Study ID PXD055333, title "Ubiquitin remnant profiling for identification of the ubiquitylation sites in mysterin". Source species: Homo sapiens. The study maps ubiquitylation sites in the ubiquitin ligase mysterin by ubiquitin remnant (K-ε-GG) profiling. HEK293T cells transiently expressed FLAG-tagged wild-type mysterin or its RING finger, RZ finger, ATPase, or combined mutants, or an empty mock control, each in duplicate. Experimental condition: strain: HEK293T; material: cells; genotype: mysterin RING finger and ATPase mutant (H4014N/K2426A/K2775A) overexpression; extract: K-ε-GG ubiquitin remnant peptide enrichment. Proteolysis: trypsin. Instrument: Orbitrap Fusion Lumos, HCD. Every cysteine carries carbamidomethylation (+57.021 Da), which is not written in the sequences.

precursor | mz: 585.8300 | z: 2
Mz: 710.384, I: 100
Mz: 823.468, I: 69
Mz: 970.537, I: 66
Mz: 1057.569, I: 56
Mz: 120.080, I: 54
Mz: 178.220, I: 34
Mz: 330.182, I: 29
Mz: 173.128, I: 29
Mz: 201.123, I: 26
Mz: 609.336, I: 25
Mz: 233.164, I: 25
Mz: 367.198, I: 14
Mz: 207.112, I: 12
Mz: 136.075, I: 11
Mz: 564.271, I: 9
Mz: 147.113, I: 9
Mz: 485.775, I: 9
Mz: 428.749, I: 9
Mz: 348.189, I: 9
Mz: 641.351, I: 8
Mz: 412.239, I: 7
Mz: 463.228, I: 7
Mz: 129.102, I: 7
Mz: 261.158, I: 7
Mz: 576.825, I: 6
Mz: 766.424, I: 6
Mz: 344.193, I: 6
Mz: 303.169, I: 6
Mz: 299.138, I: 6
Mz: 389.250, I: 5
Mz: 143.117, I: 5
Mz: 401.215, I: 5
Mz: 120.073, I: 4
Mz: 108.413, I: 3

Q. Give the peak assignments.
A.
Imm-F 120.08
y1-H2O 129.10
Imm-Y 136.08
y1 147.11
a2 173.13
b2 201.12
int. FI-CO 233.16
int. FI 261.16
b3-H2O 330.18
int. TK(+114.04) 344.19
b3 348.19
y3 367.20
int. TK(+114.04)G 401.22
y6++ 412.24
int. K(+114.04)GY 463.23
y7++ 485.78
precursor-H2O++ 576.83
y4 609.34
y5 710.38
y6 823.47
y7 970.54
y8 1057.57

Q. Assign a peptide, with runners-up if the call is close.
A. LSFITK(+114.04)GYK
Confidence: 0.99
Other contenders: none close

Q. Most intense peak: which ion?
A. The peak at m/z 710.384 comes from y5, that is, the last 5 residues (TKGYK), charge 1+.

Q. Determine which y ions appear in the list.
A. y1, y3, y4, y5, y6, y7 and y8.